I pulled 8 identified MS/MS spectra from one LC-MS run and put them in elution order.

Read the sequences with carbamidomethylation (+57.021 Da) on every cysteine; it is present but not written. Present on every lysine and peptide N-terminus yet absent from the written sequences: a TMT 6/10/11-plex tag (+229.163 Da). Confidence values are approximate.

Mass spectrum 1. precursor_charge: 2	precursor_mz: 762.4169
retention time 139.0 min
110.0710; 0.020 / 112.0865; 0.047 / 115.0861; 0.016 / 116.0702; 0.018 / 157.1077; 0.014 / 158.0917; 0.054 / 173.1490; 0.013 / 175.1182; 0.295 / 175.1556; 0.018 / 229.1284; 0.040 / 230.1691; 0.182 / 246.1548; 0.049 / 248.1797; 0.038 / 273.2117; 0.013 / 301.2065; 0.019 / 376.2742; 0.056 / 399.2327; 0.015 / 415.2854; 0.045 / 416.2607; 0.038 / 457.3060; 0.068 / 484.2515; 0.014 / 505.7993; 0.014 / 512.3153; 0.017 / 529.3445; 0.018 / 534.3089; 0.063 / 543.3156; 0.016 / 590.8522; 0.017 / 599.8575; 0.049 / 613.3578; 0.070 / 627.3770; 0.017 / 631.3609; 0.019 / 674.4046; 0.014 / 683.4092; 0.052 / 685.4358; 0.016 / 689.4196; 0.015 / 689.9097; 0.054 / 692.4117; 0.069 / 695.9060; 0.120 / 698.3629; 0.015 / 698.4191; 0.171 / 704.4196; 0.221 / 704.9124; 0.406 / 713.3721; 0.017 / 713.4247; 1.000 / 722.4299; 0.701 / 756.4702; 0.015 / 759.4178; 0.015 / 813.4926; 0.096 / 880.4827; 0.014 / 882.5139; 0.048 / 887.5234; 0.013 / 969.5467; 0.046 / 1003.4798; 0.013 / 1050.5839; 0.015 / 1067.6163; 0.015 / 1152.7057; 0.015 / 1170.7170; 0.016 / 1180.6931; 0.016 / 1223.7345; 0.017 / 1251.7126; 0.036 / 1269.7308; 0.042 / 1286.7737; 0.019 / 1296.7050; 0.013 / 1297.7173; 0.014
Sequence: ARSS(ph)GAGVLGLAR, probability 90% or ARS(ph)SGAGVLGLAR, probability 10%
Mods: phosphorylation on S4
Protein's organism: Chlamydomonas reinhardtii
Order not shown by the fragments: S3-S4, G7-V8, G10-L11
Peaks accounted for under the best match:
175.1182 → y1
246.1548 → y2
416.2607 → y4
529.3445 → y5
685.4358 → y7
756.4702 → y8
813.4926 → y9
301.2065 → b1
457.3060 → b2
157.1077 → y1-H2O
158.0917 → y1-NH3
229.1284 → y2-NH3
399.2327 → y4-NH3
512.3153 → y5-NH3
882.5139 → y10-H3PO4
969.5467 → y11-H3PO4
613.3578 → b4-H3PO4
505.7993 → b9-H3PO4^2+
1067.6163 → b10-H3PO4
534.3089 → b10-H3PO4^2+
1180.6931 → b11-H3PO4
590.8522 → b11-H3PO4^2+
273.2117 → a1
713.4247 → precursor-H3PO4^2+
112.0865 → immonium R-NH3
230.1691 → whole tag

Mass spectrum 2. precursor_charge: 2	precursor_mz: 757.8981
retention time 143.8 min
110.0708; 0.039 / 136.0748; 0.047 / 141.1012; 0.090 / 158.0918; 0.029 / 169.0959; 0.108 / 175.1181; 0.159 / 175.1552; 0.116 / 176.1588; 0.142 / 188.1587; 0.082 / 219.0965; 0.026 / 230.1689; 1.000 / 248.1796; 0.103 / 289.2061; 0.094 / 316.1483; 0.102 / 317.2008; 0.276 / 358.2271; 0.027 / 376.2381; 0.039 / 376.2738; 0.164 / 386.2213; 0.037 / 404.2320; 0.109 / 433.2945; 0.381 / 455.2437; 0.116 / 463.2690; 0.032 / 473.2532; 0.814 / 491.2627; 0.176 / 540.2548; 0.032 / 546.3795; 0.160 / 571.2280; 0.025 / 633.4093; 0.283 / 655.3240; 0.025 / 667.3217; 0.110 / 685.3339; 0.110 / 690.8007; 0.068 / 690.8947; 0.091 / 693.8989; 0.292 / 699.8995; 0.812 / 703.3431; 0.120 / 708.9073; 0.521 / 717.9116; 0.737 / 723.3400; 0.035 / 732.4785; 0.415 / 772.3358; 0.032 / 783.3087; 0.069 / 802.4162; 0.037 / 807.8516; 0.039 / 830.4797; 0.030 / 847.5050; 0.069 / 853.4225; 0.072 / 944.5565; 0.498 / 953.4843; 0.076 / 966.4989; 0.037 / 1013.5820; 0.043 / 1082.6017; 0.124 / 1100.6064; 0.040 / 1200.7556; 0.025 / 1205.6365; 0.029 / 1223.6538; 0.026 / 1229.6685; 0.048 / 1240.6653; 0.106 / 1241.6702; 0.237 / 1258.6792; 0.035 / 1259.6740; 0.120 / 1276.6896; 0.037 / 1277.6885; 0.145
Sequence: SSS(ph)PDVSLGK, probability 99%
Mods: phosphorylation on S3
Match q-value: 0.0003
Protein's organism: Chlamydomonas reinhardtii
Order not shown by the fragments: none
Peaks accounted for:
376.2738 → y1
433.2945 → y2
546.3795 → y3
633.4093 → y4
732.4785 → y5
847.5050 → y6
944.5565 → y7
317.2008 → b1
404.2320 → b2
571.2280 → b3
783.3087 → b5
358.2271 → y5-NH3^2+
830.4797 → y6-NH3
1013.5820 → y8-H3PO4
1100.6064 → y9-H3PO4
386.2213 → b2-H2O
473.2532 → b3-H3PO4
685.3339 → b5-H3PO4
289.2061 → a1
376.2381 → a2
708.9073 → precursor-H3PO4^2+
230.1689 → whole tag

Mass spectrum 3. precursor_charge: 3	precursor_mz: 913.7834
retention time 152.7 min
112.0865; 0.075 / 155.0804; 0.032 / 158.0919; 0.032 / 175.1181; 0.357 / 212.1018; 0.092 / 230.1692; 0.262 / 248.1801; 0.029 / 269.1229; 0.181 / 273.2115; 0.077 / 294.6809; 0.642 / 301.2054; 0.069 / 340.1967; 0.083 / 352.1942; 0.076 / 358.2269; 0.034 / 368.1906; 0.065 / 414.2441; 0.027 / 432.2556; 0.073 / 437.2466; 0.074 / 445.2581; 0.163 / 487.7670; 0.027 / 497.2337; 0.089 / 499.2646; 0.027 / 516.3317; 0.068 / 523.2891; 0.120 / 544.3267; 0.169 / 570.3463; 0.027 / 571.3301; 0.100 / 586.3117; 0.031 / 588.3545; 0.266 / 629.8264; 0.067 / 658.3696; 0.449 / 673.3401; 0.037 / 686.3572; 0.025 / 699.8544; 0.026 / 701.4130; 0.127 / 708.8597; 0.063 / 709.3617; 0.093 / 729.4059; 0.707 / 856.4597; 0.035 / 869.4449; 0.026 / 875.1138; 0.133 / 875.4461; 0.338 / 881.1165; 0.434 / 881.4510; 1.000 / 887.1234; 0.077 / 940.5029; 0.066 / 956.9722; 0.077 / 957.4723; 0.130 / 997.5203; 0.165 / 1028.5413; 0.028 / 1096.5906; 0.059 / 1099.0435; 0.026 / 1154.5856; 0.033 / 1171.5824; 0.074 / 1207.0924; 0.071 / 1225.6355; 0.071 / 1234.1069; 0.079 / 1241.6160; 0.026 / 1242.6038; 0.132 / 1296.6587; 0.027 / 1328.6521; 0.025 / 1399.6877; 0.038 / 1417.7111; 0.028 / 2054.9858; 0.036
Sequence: AGSVNAPGGGVEASSGS(ph)ATGLDGSLRR, probability 85% or AGSVNAPGGGVEASS(ph)GSATGLDGSLRR, probability 10%
Mods: phosphorylation on S17
Protein's organism: Chlamydomonas reinhardtii
Order not shown by the fragments: P7-G9, S14-S17, G20-L21, G23-R26
Peaks accounted for under the best match:
175.1181 → y1
588.3545 → y5
294.6809 → y5^2+
352.1942 → y6^2+
437.2466 → y8^2+
487.7670 → y9^2+
523.2891 → y10^2+
301.2054 → b1
358.2269 → b2
445.2581 → b3
544.3267 → b4
658.3696 → b5
729.4059 → b6
940.5029 → b9
997.5203 → b10
1096.5906 → b11
1225.6355 → b12
1296.6587 → b13
158.0919 → y1-NH3
570.3463 → y5-H2O
571.3301 → y5-NH3
686.3572 → y6-NH3
856.4597 → y8-NH3
1028.5413 → y10-NH3
586.3117 → y12-H3PO4^2+
629.8264 → y13-H3PO4^2+
673.3401 → y14-H3PO4^2+
708.8597 → y15-H3PO4^2+
956.9722 → y21-H3PO4^2+
1099.0435 → y24-H3PO4^2+
1234.1069 → b26-H3PO4^2+
273.2115 → a1
516.3317 → a4
701.4130 → a6
881.1165 → precursor-H3PO4^3+
155.0804 → int(PG)
212.1018 → int(PGG)
269.1229 → int(PGGG)
368.1906 → int(PGGGV)
414.2441 → int(GSLR)
497.2337 → int(PGGGVE)
112.0865 → immonium R-NH3
230.1692 → whole tag
709.3617 → y15-H3PO4^2+ iso1
881.4510 → precursor-H3PO4^3+ iso1
957.4723 → y21-H3PO4^2+ iso1

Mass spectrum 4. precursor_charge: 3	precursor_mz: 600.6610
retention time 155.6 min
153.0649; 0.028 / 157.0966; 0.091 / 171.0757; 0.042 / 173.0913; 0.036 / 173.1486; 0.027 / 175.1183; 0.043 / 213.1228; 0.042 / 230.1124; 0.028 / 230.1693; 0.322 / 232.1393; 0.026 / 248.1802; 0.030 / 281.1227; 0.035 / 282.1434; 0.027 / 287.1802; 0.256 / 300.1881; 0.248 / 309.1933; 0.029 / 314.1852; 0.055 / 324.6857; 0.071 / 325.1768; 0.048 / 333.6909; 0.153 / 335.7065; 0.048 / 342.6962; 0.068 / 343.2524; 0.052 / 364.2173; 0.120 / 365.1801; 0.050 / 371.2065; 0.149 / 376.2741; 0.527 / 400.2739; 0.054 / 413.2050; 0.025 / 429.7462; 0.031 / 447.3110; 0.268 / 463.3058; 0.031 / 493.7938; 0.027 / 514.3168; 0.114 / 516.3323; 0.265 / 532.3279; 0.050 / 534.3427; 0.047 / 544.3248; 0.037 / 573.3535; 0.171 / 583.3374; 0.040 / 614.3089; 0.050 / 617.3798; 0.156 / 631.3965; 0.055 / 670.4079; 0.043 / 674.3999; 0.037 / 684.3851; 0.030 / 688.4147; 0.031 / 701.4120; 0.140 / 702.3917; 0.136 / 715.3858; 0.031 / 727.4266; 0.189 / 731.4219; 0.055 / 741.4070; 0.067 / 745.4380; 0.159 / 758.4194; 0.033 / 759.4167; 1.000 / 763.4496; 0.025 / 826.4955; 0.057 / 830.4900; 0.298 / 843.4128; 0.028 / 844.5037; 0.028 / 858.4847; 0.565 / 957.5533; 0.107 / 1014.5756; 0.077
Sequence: LGNSTGVVGATS(ph)AK, probability 90% or LGNSTGVVGAT(ph)SAK, probability 10%
Mods: phosphorylation on S12
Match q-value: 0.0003
Order not shown by the fragments: S4-T5, A10-T11
Peaks accounted for under the best match:
376.2741 → y1
447.3110 → y2
614.3089 → y3
843.4128 → y6
343.2524 → b1
400.2739 → b2
514.3168 → b3
702.3917 → b5
759.4167 → b6
858.4847 → b7
957.5533 → b8
1014.5756 → b9
516.3323 → y3-H3PO4
617.3798 → y4-H3PO4
309.1933 → y4-H3PO4^2+
688.4147 → y5-H3PO4
745.4380 → y6-H3PO4
413.2050 → y6-H2O^2+
844.5037 → y7-H3PO4
583.3374 → b4-H2O
684.3851 → b5-H2O
741.4070 → b6-H2O
674.3999 → a5
731.4219 → a6
830.4900 → a7
157.0966 → int(GV)
173.0913 → int(AT)
230.1124 → int(GAT)
230.1693 → whole tag

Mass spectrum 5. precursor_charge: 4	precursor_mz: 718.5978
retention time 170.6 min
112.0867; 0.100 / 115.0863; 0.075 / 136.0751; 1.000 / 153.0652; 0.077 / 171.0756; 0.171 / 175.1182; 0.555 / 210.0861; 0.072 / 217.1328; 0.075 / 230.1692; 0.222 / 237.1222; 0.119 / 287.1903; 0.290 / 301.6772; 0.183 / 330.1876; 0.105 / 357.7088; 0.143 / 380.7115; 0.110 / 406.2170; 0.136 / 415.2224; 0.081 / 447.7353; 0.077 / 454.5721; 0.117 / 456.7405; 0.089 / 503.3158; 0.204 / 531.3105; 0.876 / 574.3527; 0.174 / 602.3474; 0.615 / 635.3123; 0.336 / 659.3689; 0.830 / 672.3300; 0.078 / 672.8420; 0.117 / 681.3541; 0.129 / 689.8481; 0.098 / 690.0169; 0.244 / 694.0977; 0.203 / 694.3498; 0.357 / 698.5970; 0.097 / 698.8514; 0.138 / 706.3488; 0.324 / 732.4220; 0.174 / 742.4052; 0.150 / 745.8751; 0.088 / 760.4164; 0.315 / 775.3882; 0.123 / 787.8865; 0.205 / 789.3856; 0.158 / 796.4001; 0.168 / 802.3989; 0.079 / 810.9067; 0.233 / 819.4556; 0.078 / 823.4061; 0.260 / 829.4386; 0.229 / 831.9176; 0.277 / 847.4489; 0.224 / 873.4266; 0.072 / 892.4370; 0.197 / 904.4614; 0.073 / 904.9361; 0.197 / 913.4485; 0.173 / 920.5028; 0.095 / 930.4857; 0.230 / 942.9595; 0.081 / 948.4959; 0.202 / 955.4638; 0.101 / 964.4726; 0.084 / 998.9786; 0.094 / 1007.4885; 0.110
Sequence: GPFAGTSTYATEYRPRT(ph)APAYER, probability 99%
Mods: phosphorylation on T17
Protein's organism: Chlamydomonas reinhardtii
Order not shown by the fragments: P2-F3, Y9-T17, P19-E22
Peaks accounted for:
175.1182 → y1
635.3123 → y5
706.3488 → y6
287.1903 → b1
531.3105 → b3
602.3474 → b4
659.3689 → b5
760.4164 → b6
847.4489 → b7
948.4959 → b8
789.3856 → y7-H3PO4
681.3541 → y11-H3PO4^2+
745.8751 → y12-H3PO4^2+
796.4001 → y13-H3PO4^2+
831.9176 → y14-H3PO4^2+
913.4485 → y15-H3PO4^2+
1007.4885 → y17-H3PO4^2+
742.4052 → b6-H2O
829.4386 → b7-H2O
930.4857 → b8-H2O
503.3158 → a3
574.3527 → a4
732.4220 → a6
819.4556 → a7
920.5028 → a8
694.0977 → precursor-H3PO4^4+
112.0867 → immonium R-NH3
136.0751 → immonium Y
230.1692 → whole tag
694.3498 → precursor-H3PO4^4+ iso1

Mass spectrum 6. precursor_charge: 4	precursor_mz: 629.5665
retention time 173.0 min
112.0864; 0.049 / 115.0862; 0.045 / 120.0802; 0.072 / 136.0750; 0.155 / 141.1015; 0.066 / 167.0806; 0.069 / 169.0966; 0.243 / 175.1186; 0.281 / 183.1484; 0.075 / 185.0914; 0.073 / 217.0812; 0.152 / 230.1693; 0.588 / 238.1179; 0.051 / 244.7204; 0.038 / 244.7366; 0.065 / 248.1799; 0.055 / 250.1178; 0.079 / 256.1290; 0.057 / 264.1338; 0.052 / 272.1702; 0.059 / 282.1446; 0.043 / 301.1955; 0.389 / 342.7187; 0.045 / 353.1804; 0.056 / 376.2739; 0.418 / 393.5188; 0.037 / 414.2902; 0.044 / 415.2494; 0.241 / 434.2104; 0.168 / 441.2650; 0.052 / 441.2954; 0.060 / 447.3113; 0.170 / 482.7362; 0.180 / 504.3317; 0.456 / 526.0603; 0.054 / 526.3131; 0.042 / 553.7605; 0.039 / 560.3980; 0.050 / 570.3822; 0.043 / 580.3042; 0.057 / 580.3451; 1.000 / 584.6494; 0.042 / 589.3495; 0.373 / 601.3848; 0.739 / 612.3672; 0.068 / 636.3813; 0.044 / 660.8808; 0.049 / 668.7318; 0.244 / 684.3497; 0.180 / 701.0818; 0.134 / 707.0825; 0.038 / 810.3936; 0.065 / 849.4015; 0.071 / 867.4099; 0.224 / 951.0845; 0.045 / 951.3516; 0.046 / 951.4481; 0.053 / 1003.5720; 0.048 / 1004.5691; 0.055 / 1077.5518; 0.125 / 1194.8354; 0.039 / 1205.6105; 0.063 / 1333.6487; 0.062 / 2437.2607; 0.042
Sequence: GQPGDGS(ph)GPLQQPSPAMPGAK, probability 99%
Mods: phosphorylation on S7
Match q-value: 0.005
Protein's organism: Chlamydomonas reinhardtii
Order not shown by the fragments: G1-Q2, P3-D5, G6-M17
Peaks accounted for:
376.2739 → y1
447.3113 → y2
504.3317 → y3
601.3848 → y4
301.1955 → y4^2+
415.2494 → b2
684.3497 → b5
810.3936 → b7-H3PO4
867.4099 → b8-H3PO4
1077.5518 → b10-H3PO4
1205.6105 → b11-H3PO4
238.1179 → int(SPA-H2O)
256.1290 → int(SPA)
264.1338 → int(PSP-H2O)
282.1446 → int(PSP)
353.1804 → int(PSPA)
230.1693 → whole tag

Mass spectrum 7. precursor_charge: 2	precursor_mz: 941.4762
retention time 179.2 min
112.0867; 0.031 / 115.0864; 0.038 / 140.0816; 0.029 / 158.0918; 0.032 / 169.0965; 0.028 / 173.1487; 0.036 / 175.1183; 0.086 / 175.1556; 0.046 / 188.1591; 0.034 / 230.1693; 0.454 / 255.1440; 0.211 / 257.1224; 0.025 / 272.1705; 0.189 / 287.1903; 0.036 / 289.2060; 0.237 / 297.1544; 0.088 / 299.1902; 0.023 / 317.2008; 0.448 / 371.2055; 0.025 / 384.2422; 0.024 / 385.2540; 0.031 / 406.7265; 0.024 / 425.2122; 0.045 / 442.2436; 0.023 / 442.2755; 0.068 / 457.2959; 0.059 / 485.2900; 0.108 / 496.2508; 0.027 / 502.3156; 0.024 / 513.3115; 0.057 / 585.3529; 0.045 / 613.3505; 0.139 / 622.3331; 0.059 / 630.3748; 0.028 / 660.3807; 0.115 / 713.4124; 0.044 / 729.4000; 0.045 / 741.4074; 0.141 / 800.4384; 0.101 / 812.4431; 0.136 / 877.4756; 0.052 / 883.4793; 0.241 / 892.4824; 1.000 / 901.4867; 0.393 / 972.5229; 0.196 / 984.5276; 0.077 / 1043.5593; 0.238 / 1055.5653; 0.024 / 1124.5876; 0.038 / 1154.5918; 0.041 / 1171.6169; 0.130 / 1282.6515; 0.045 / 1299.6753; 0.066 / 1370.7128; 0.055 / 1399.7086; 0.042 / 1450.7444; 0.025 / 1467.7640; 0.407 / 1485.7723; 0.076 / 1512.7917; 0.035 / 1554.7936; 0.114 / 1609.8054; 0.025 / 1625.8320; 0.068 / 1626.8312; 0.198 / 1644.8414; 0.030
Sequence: SPAQQAATAS(ph)FAGLPR, probability 99%
Mods: phosphorylation on S10
Protein's organism: Chlamydomonas reinhardtii
Order not shown by the fragments: P2-A3
Peaks accounted for:
175.1183 → y1
272.1705 → y2
385.2540 → y3
442.2755 → y4
513.3115 → y5
660.3807 → y6
317.2008 → b1
485.2900 → b3
613.3505 → b4
741.4074 → b5
812.4431 → b6
883.4793 → b7
984.5276 → b8
1055.5653 → b9
158.0918 → y1-NH3
255.1440 → y2-NH3
729.4000 → y7-H3PO4
800.4384 → y8-H3PO4
901.4867 → y9-H3PO4
972.5229 → y10-H3PO4
1043.5593 → y11-H3PO4
1171.6169 → y12-H3PO4
1299.6753 → y13-H3PO4
1370.7128 → y14-H3PO4
1467.7640 → y15-H3PO4
1124.5876 → b10-H3PO4
1399.7086 → b13-H3PO4
1512.7917 → b14-H3PO4
289.2060 → a1
457.2959 → a3
585.3529 → a4
713.4124 → a5
892.4824 → precursor-H3PO4^2+
169.0965 → int(PA)
257.1224 → int(QQ)
297.1544 → int(PAQ)
425.2122 → int(PAQQ)
496.2508 → int(PAQQA)
112.0867 → immonium R-NH3
230.1693 → whole tag

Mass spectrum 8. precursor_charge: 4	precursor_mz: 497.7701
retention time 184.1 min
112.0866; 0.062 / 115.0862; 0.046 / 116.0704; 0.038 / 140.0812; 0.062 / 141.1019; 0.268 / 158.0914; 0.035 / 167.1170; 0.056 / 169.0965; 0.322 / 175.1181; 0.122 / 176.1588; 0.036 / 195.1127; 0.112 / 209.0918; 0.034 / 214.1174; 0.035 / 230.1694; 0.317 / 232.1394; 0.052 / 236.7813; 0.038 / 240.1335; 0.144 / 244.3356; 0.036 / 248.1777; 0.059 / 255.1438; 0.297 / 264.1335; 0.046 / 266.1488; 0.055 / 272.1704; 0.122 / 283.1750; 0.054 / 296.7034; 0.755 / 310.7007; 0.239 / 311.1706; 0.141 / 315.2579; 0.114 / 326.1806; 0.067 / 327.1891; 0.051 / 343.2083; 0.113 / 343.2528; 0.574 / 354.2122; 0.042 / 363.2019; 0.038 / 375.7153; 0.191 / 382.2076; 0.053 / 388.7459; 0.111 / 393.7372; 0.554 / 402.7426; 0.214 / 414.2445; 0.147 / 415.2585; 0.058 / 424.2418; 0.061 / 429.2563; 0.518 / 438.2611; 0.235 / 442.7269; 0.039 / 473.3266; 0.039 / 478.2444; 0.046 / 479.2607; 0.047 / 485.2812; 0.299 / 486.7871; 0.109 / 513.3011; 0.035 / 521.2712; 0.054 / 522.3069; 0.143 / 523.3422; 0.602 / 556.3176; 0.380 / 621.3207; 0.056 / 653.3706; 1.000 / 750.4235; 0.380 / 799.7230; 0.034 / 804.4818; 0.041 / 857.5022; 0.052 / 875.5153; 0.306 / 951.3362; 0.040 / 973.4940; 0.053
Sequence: LPT(ph)PPSAPAPPPAAAAPR, probability 99%
Mods: phosphorylation on T3
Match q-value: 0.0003
Protein's organism: Chlamydomonas reinhardtii
Order not shown by the fragments: P2-T3, P4-A7, P8-A9
Peaks accounted for:
175.1181 → y1
272.1704 → y2
343.2083 → y3
414.2445 → y4
485.2812 → y5
556.3176 → y6
653.3706 → y7
327.1891 → y7^2+
750.4235 → y8
375.7153 → y8^2+
424.2418 → y9^2+
343.2528 → b1
621.3207 → b3
973.4940 → b7
158.0914 → y1-NH3
255.1438 → y2-NH3
326.1806 → y3-NH3
523.3422 → b3-H3PO4
804.4818 → b6-H3PO4
875.5153 → b7-H3PO4
315.2579 → a1
141.1019 → int(AP-CO)
167.1170 → int(PP-CO)
169.0965 → int(AP)
195.1127 → int(PP)
214.1174 → int(AAA)
240.1335 → int(APA)
266.1488 → int(PAP)
311.1706 → int(PAAA)
363.2019 → int(PAPP)
382.2076 → int(PAAAA)
479.2607 → int(PPAAAA)
521.2712 → int(PPSAPA)
112.0866 → immonium R-NH3
230.1694 → whole tag

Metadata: Organism(s): Chlamydomonas reinhardtii. The study asks how the kinase CDKL5 (LF5) is activated by LF2 and how its loss changes cilia in Chlamydomonas. Purified flagella from wild type and lf5 mutant cells, along with CDKL5 mutant and rescued strains, were compared by TMT-labelled proteomics and phosphoproteomics. Each run holds a TMT mix of several strains. Flagella proteins separated by SDS-PAGE, in-gel trypsin digestion, TMT 6-plex labelling, high-pH reversed-phase fractionation (8 fractions) or Fe-NTA phosphopeptide enrichment; nanoLC C18 on Q Exactive Plus or Orbitrap Fusion. The sample: method: TMT 6-plex, Q Exactive Plus. The protease used was trypsin. MS2 fragmentation method: HCD.